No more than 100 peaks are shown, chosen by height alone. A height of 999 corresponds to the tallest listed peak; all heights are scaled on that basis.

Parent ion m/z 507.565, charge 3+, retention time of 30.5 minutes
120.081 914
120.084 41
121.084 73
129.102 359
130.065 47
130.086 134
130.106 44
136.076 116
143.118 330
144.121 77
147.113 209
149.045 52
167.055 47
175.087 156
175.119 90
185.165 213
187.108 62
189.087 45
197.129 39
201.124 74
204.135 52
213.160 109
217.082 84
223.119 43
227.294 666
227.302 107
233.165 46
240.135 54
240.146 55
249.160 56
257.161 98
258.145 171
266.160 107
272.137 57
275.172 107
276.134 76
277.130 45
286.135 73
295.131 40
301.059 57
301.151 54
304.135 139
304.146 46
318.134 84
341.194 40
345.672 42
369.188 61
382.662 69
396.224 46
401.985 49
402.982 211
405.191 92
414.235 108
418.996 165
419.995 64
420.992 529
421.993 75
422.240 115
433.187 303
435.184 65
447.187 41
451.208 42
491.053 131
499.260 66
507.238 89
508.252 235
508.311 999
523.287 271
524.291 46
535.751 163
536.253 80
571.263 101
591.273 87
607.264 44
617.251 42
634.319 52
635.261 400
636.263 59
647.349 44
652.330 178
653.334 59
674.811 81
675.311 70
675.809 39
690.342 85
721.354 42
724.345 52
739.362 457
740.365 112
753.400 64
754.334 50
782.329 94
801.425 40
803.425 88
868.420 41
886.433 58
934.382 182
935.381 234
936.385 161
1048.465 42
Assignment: M[Oxidation]REW[Oxidation]FSETFQK
Reliability: 0.90
Theoretical neutral mass: 1519.6766 Da
Share of listed intensity explained: 42%
Bonds covered: 9 of 10
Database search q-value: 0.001
Protein match: Apolipoprotein C-I (APOC1, P02654)
Position in protein: 64-74
Protein's organism: Homo sapiens
Explained peaks: immonium F 120.081, immonium F iso1 121.084, y1-H2O 129.102, y1-NH3 130.086, y1-H2O iso1 130.106, y1 147.113, b2-CH4SO 240.146, y2-H2O 257.161, y2-NH3 258.145, y2 275.172, b2-H2O 286.135, b2 304.146, b4^2 318.134, b3-CH4SO 369.188, b5-H2O^2 382.662, a3 405.191, y3 422.240, b3 433.187, b6^2 435.184, y4 523.287, y4 iso1 524.291, y8-H2O^2 535.751, y8-H2O^2 iso1 536.253, b4-CH4SO 571.263, a4 607.264, b4-H2O 617.251, y5-H2O 634.319, b4 635.261, b4 iso1 636.263, y5 652.330, y5 iso1 653.334, y6-H2O 721.354, y6 739.362, y6 iso1 740.365, a5 754.334, b5 782.329, y7-H2O 868.420, y7 886.433

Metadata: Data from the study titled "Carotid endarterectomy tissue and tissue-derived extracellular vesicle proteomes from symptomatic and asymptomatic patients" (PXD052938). The sample was prepared from Homo sapiens. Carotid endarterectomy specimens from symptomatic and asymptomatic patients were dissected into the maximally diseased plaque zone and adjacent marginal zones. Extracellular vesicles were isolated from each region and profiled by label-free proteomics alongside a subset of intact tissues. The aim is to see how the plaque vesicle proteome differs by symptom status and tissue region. Digestion was done with trypsin. MS instrument: Orbitrap Exploris 480 | fragmentation: HCD.